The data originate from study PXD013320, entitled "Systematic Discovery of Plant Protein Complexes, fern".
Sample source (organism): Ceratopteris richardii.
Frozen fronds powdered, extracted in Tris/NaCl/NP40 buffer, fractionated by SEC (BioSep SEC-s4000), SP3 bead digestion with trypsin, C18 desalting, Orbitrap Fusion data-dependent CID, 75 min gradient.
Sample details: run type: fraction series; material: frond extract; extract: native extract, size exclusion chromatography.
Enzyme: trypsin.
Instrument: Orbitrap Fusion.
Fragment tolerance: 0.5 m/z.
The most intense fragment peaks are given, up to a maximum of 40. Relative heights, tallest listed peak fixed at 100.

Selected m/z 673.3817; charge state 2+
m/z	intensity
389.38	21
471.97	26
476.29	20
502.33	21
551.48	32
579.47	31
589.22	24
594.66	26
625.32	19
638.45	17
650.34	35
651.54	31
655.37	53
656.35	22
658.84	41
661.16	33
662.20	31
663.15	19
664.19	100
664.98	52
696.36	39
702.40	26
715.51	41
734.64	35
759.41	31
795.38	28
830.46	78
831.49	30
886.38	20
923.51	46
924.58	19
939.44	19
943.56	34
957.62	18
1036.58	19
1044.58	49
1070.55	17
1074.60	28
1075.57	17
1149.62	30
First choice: TSITLAQELIEK
ID confidence: 99%
Mods: none
Molecular formula: C59H104N14O21
Matched intensity: 38%
Bond coverage: 9 of 11
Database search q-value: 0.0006
Protein match: Chromo domain-containing protein (KP509_38G054000, A0A8T2Q5Y1)
Location: 281-292
Species: Ceratopteris richardii
Neutral mass: 1344.749 Da
What each peak is:
mz,ion
664.19,precursor-H2O(2+)
830.46,y7
1044.58,y9
715.51,b7
943.56,y8
579.47,y10(2+)
759.41,y6
831.49,y7+i
389.38,y3
502.33,y4
939.44,b9-H2O
957.62,b9
1070.55,b10